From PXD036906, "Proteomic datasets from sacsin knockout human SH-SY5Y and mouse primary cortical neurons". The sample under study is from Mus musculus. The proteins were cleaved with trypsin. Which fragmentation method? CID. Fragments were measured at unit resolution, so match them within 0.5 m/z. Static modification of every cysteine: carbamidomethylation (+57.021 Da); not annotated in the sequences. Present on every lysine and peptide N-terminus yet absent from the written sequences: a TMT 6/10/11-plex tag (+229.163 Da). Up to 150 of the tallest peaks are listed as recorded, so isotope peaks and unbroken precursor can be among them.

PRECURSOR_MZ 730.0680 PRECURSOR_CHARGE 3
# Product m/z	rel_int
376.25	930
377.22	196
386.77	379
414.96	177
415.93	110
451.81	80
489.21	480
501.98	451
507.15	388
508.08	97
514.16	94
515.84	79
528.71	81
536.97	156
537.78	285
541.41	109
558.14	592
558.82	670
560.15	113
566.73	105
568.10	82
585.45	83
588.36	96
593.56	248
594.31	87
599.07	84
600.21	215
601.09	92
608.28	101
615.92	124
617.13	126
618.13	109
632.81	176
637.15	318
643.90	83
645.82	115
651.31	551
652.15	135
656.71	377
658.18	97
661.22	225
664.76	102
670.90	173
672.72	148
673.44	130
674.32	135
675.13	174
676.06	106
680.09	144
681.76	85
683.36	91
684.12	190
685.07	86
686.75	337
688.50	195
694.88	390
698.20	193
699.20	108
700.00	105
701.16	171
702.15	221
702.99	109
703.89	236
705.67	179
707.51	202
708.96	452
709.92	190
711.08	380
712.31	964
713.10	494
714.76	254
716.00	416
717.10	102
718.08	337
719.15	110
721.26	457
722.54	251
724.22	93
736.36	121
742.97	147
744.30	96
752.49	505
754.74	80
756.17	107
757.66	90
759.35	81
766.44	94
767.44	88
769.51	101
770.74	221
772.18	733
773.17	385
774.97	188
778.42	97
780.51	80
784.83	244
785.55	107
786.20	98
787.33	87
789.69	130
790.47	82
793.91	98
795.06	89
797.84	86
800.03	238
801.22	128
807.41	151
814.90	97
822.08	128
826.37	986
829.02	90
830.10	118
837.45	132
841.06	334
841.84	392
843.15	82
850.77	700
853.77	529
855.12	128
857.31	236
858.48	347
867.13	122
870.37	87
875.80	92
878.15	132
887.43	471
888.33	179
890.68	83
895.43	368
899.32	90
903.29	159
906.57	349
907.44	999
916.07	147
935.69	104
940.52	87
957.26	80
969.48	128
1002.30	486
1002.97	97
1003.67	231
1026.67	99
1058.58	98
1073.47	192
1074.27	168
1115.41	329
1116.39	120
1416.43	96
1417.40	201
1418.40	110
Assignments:
376.25,y1 +K
489.21,y2 +L
772.18,y5 +PDA
887.43,y6 +D
1073.47,y7 +W
858.48,y13^2
903.29,b7
1002.30,b8 +V
501.98,b8^2
1115.41,b9 +I
558.14,b9^2
651.31,b10^2 +W
708.96,b11^2 +D
814.90,b13^2 +PD
850.77,b14^2 +A
907.44,b15^2 +L
560.15,y3 or a4
675.13,b5 or y4
377.22,y1 13C
773.17,y5 13C
888.33,y6 13C
1116.39,b9 13C
Potential peptides:
* VGSDSDLVIWDPDALK, probability 90%
Modifications: only the fixed ones | Calculated mass: 2187.1829 Da | Precursor error: -0.3 ppm | Precursor neutral mass: 2187.182 Da | Order not fixed by the main ion series: V1-S3, D4-L7, P12-D13